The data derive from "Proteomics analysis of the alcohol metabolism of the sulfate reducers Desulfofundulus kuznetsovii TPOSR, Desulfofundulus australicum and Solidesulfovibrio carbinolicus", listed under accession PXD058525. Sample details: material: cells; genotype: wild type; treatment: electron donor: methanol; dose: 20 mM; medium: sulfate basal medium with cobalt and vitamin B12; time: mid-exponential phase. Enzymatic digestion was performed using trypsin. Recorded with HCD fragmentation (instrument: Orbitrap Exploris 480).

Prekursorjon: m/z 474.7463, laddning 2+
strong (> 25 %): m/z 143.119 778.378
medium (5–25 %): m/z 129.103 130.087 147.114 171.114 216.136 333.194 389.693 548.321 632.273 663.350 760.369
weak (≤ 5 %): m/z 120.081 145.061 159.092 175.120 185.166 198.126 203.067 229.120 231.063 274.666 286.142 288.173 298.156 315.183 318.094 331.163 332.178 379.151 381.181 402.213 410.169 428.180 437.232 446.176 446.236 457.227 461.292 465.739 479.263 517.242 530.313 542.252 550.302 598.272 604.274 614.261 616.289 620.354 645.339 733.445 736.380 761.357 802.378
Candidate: GLDDSKWK
P(correct): 99%
Also possible: none found
PTMs: none; Calculated mass: 947.4712 Da; Precursor error: +7.2 ppm; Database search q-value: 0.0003; Protein match: Adenylyl-sulfate reductase subunit alpha (aprA, A0A4P6HRV0); Location: 630-637; Peptide ends: one end was not made by the enzyme
Fragment assignments: 129.103 -> y1-H2O+ | 130.087 -> y1-NH3+ | 143.119 -> a2+ | 147.114 -> y1+ | 159.092 -> immonium W | 171.114 -> b2+ | 198.126 -> SK-H2O internal | 203.067 -> DS internal | 216.136 -> SK internal | 229.120 -> LD internal | 231.063 -> DD internal | 274.666 -> y4++ | 286.142 -> b3+ | 315.183 -> y2-H2O+ | 318.094 -> DDS internal | 331.163 -> DSK internal | 332.178 -> y5++ | 333.194 -> y2+ | 381.181 -> y6-NH3++ | 389.693 -> y6++ | 402.213 -> SKW internal | 437.232 -> y7-H2O++ | 446.236 -> y7++ | 461.292 -> y3+ | 465.739 -> p-H2O++ | 517.242 -> DSKW internal | 530.313 -> y4-H2O+ | 548.321 -> y4+ | 645.339 -> y5-H2O+ | 663.350 -> y5+ | 760.369 -> y6-H2O+ | 761.357 -> y6-NH3+ | 778.378 -> y6+ | 802.378 -> b7+